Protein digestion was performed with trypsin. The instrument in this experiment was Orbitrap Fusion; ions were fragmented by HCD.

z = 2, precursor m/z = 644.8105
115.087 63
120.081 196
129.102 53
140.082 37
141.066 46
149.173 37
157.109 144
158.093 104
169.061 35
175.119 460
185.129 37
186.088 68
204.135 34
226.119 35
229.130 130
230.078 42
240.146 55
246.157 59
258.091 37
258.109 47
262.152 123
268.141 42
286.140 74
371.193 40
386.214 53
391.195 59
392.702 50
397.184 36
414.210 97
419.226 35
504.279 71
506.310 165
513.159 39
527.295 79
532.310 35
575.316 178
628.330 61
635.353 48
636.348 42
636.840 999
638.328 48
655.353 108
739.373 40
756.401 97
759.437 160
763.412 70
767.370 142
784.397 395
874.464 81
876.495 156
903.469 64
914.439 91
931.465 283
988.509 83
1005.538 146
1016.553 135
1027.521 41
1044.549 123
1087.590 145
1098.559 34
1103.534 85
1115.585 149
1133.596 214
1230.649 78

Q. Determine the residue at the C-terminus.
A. R, arginine.

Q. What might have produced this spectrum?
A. ANDNDLAALESR, very strong, 99%

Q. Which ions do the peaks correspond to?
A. 175.119 y1, 575.316 y5, 759.437 y7, 157.109 y1-H2O, 262.152 y2, 158.093 a2, 1103.534 y10, 988.509 y9, 874.464 y8, 504.279 y4, 186.088 b2, 391.195 y3, 371.193 DLAA internal, 513.159 b5-NH3, 169.061 b2-NH3
Looks chimeric with: RQELQEFIAR [z=2] - 246.157 y2, 414.210 b3, 506.310 y4, 527.295 b4, 635.353 y5, 655.353 b5, 763.412 y6, 784.397 b6, 876.495 y7, 931.465 b7, 1005.538 y8, 1044.549 b8, 1115.585 b9, 1133.596 y9